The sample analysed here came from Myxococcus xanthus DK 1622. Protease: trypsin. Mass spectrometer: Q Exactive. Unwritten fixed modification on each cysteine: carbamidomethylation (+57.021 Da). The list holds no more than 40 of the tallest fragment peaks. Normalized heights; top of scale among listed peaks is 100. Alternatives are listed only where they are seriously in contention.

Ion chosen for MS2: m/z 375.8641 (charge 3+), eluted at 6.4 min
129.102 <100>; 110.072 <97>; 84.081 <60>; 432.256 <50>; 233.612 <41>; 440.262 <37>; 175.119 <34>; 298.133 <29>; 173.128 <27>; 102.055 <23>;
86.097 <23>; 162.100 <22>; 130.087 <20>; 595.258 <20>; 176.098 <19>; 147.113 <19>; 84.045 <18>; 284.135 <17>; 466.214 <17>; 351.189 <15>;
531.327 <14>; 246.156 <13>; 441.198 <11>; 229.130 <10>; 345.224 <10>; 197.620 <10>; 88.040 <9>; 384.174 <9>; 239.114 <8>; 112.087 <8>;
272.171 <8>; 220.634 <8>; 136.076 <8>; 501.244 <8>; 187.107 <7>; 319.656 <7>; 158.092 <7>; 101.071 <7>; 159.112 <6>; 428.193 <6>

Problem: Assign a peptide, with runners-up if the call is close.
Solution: RGHDEVSVAR 99%

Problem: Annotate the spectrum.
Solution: 84.045 = immonium E-18 | 88.040 = immonium D | 102.055 = immonium E | 110.072 = immonium H | 112.087 = immonium R-17 | 158.092 = y1-17 | 159.112 = internal-VS-28 | 175.119 = y1 | 176.098 = b3^2 | 187.107 = internal-VS | 229.130 = y2-17 | 233.612 = b4^2 | 246.156 = y2 | 298.133 = b5^2 | 345.224 = y3 | 351.189 = b3 | 432.256 = y4 | 466.214 = b4 | 531.327 = y5 | 595.258 = b5

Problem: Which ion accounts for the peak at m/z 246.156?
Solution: mz=246.156; ion=y2; description=the last 2 residues (AR), charge 1+

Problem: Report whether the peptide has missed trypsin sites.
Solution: The number of missed sites is 1: after R1.